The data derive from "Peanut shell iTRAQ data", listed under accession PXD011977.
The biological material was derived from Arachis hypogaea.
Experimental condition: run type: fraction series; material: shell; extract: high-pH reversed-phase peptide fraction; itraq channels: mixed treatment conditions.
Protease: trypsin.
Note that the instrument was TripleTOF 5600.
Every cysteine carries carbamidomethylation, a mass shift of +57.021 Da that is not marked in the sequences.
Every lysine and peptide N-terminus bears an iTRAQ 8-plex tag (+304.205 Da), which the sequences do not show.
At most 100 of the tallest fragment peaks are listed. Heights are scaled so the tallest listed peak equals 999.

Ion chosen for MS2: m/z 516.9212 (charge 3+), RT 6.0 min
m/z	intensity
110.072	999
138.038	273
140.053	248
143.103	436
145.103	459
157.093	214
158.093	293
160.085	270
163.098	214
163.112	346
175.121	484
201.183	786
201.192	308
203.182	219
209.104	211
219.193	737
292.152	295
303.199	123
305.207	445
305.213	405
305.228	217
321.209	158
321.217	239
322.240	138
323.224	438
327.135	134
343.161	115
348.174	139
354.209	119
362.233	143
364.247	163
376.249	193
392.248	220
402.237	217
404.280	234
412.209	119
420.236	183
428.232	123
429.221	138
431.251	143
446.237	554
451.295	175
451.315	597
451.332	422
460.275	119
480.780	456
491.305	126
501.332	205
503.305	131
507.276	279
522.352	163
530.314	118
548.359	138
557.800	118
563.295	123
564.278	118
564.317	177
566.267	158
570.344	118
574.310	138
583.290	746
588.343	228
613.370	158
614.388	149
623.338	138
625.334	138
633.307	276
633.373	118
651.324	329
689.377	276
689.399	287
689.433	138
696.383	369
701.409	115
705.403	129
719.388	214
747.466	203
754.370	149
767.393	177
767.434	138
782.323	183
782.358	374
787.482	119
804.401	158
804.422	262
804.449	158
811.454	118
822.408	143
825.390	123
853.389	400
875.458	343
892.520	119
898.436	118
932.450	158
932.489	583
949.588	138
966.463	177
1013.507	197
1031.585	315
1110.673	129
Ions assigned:
175.121,y1 +R
446.237,y4 +AAE
583.290,y5 +H
292.152,y5^2+
696.383,y6 +I
348.174,y10^3+
392.248,b1 +S
507.276,b2 +D
651.324,b4 +GS
782.358,b5 +M
853.389,b6 +A
158.093,y1-17
428.232,y4-18
566.267,y5-17
633.307,b4-18
364.247,a1
754.370,a5
110.072,imm. H
305.213,tag ion
Interpretation: SDGSMAIHAAER (0.99)
Modified residues: only the fixed ones
Formula: C56[13C]7H105N20[15N]O22S
Error: -16.2 ppm
Matched intensity: 28%
Cleavages seen: 8 of 11
Observed mass: 1547.742 Da